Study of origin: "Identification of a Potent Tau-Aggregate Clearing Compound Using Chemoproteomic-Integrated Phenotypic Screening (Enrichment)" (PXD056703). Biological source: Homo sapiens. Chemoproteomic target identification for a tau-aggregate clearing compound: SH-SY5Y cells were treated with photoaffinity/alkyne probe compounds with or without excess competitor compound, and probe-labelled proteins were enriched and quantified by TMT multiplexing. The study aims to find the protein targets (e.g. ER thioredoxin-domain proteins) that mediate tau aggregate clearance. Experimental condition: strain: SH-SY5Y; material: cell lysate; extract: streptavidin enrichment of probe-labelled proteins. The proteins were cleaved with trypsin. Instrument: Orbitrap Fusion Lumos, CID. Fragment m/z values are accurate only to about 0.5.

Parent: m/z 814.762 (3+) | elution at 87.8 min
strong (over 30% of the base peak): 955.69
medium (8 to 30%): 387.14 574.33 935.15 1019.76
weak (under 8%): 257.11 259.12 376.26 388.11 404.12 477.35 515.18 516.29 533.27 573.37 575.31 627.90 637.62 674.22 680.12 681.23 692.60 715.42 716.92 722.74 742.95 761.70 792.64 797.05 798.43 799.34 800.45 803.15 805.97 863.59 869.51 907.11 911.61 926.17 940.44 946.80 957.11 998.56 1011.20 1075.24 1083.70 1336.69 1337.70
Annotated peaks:
  574.33 y3 +PTK(+229.16)
  742.95 y11++
  907.11 y14++ +SQI
  955.69 y15++ +P
  1019.76 y16++ +Q
  722.74 y17+++ +Q
  533.27 b4
  935.15 b16++
  387.14 b3-H2O
  515.18 b4-H2O
  940.44 b8-H2O
  388.11 b3-H2O isotope
  516.29 b4-H2O isotope
  575.31 y3 isotope
Best candidate: EFQQPSQITESTIHEIPTK(+229.16) - 0.99
Elemental formula: C105[13C]4H173N26[15N]O36
Calculated mass: 2441.2641 Da
Explained intensity: 73%
Cleavages seen: 6 of 18
Species: Homo sapiens